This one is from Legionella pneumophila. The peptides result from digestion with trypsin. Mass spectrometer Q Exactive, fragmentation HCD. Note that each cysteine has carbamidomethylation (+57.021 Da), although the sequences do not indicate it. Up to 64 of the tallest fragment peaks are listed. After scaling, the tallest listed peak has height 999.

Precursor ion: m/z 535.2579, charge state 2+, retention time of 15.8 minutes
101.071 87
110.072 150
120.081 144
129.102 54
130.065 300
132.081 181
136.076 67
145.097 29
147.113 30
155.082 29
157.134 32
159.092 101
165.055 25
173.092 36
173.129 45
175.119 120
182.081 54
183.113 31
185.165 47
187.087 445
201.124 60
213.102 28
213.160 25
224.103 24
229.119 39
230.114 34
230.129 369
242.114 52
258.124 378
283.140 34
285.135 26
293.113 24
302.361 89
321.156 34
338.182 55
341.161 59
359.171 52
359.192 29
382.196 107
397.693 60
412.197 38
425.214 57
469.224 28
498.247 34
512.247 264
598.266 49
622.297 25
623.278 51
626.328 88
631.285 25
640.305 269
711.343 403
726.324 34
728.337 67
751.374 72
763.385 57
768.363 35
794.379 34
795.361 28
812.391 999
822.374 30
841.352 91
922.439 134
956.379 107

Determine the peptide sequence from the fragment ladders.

Precursor: m/z 535.2579; charge: 2+; neutral mass: 1068.501 Da.

The y series goes from the C-terminus, and its starting value is water plus a proton (19.018):
y1 175.119: +156.101 = R
y2 338.182: +163.063 = Y
y3 425.214: +87.032 = S
y4 512.247: +87.033 = S
y5 640.305: +128.058 = Q
y6 711.343: +71.038 = A
y7 812.391: +101.048 = T
Going from the last y ion to the whole peptide (MH+): 257.12 = a gap that may be A + W, or E + Q (this step gives no order)

We read the b series from the N-terminus, starting from a proton (1.007):
b2 258.124: +257.117 = a gap that may be A + W, or E + Q (this step gives no order)
b3 359.171: +101.047 = T

So far the sequence reads {257.117}TAQSSYR, with masses in place of the unread parts.

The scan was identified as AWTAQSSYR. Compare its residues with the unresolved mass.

AW weighs 257.116, for the gap of 257.117.
Total: 1068.499 Da calculated, 1068.501 Da from the precursor.

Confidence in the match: very strong
Peak annotations:
mz,ion
101.07,Q immonium
136.08,Y immonium
145.10,internal-TA-CO
155.08,internal-TA-H2O
159.09,W immonium
173.09,internal-TA
175.12,y1
230.13,a2
258.12,b2
321.16,y2-NH3
338.18,y2
341.16,b3-H2O
359.17,b3
397.69,y7-H2O^2+
412.20,b4-H2O
425.21,y3
512.25,y4
622.30,y5-H2O
623.28,y5-NH3
640.31,y5
711.34,y6
794.38,y7-H2O
795.36,y7-NH3
812.39,y7